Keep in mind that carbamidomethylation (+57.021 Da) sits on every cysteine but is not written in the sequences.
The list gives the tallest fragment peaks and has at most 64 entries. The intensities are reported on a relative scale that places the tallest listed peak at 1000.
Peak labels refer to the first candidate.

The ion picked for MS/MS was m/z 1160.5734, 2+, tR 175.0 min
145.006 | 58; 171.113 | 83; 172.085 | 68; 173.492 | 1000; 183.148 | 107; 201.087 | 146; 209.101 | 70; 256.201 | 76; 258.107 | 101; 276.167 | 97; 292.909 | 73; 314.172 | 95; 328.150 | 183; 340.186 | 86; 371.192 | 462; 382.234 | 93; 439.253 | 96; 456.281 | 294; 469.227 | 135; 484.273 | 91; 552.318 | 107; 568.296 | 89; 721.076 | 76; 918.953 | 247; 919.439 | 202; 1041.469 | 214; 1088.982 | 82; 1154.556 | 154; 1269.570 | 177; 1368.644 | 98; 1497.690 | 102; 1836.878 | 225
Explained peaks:
y2 276.167
y4 552.318
y8 1041.469
y9 1154.556
y10 1269.570
y11 1368.644
y12 1497.690
y15 1836.878
b2 201.087
b3 314.172
b4 371.192
b5 484.273
a5 456.281
internal-LG 171.113
internal-PLE 340.186
internal-PLEE 469.227
internal-PLEEV 568.296
Possible sequences:
* AELGIPLEEVDLNEMDYLTR: confident, 99%
Modifications: none
Precursor mass error: +0.8 ppm
Explained intensity: 51%
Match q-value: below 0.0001
From protein: Isopentenyl-diphosphate Delta-isomerase 1 (Idi1, P58044)
Protein positions: 114-133
Organism: Mus musculus
Stretches of unproven order: A1-E2, P6-E8, N13-D16, Y17-L18, T19-R20

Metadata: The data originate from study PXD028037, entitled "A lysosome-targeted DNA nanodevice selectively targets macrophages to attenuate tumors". Source organism: Mus musculus. The protein sample was treated with trypsin for digestion. Acquisition details: instrument Orbitrap Fusion Lumos, fragmentation HCD.